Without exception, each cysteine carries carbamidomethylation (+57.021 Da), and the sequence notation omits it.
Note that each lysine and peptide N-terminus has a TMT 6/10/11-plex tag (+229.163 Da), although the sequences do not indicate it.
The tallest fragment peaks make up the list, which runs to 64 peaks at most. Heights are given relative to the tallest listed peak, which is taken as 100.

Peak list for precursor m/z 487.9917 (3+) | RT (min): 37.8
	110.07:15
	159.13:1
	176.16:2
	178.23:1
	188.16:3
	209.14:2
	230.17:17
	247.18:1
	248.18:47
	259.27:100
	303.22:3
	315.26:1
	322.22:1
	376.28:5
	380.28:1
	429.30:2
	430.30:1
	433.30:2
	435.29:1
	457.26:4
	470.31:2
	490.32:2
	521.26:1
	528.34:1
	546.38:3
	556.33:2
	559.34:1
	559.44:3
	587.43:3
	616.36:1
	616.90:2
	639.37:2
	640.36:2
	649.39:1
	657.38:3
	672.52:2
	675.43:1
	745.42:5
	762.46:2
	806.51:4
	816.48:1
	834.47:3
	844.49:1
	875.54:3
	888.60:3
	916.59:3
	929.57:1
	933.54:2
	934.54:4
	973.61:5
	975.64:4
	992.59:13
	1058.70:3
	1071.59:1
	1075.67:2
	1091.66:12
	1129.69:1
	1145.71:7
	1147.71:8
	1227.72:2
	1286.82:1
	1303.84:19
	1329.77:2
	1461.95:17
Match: KLSEGIK
Confidence: probable, 90%
Mods: only the fixed ones | Precursor mass error: -0.2 ppm | Intensity explained: 13% | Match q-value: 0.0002 | Organism: Bacillus subtilis | Neutral mass: 1460.953 Da | Order not fixed by the main ion series: none
Assignments: 230.17 whole tag, 973.61 b5, 376.28 y1, 587.43 b1, 559.44 a1, 916.59 b4, 875.54 y6, 546.38 y3, 888.60 a4, 672.52 a2, 762.46 y5, 675.43 y4

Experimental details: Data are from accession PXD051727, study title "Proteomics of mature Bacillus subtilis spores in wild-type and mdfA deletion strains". Sample: Bacillus subtilis PY79. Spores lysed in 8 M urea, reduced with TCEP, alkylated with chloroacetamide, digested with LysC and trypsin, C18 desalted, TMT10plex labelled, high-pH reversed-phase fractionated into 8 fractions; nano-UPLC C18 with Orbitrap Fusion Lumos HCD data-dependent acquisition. Sample details: strain: PY79; material: mature spores; extract: high pH reversed-phase peptide fraction; fraction: 8. Proteolysis: trypsin.